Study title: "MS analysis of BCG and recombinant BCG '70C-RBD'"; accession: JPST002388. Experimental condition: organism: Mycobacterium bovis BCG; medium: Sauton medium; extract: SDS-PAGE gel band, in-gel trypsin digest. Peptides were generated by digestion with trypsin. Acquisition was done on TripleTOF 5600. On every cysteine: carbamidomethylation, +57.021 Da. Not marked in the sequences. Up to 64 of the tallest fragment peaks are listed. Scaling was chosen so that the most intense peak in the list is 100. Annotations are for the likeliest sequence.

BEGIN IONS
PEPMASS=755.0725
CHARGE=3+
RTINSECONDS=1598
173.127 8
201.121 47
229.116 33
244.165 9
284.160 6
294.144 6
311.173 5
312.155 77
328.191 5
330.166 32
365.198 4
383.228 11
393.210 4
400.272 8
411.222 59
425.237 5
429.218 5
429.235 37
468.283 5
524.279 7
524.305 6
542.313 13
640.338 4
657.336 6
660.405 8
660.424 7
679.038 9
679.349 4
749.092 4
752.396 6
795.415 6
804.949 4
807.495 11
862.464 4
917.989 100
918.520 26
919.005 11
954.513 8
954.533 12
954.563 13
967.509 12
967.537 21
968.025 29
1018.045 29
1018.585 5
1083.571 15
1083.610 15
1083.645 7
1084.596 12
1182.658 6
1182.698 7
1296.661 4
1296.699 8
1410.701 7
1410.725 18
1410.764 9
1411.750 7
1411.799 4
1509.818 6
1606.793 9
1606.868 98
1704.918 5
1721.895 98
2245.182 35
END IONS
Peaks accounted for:
y2 +PK	244.165
y3 +R	400.272
y5 +FL	660.424
y6 +F	807.495
y7 +F	954.563
y8 +E	1083.610
y9 +V	1182.658
y10 +N	1296.699
y11 +N	1410.764
y12 +V	1509.818
y13 +P	1606.868
y14 +D	1721.895
y15 2+ +I	917.989
y16 2+ +V	967.537
y17 2+ +T	1018.045
y17 3+	679.038
b2 +DL	229.116
b3 +T	330.166
b4 +V	429.235
b5 +I	542.313
b6 +D	657.336
b9 +PVN	967.509
y3-NH3	383.228
y10-NH3 2+	640.338
y13-NH3 2+	795.415
y14-NH3	1704.918
b3-H2O	312.155
b4-H2O	411.222
b5-H2O	524.305
a2	201.121
prec-H2O 3+	749.092
internal PVN	311.173
internal VID	328.191
internal VIDP	425.237
internal PVNNV	524.279
y16 2+ 13C	968.025
y8 13C	1084.596
y11 13C	1411.750
Sequences that fit: {"DLTVIDPVNNVEFFFLRPK": "99%"}
PTMs: none
Bond coverage: 15 of 18
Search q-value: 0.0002
Measured neutral mass: 2262.196 Da
Order not fixed by the main ion series: D1-L2, F15-L16, P18-K19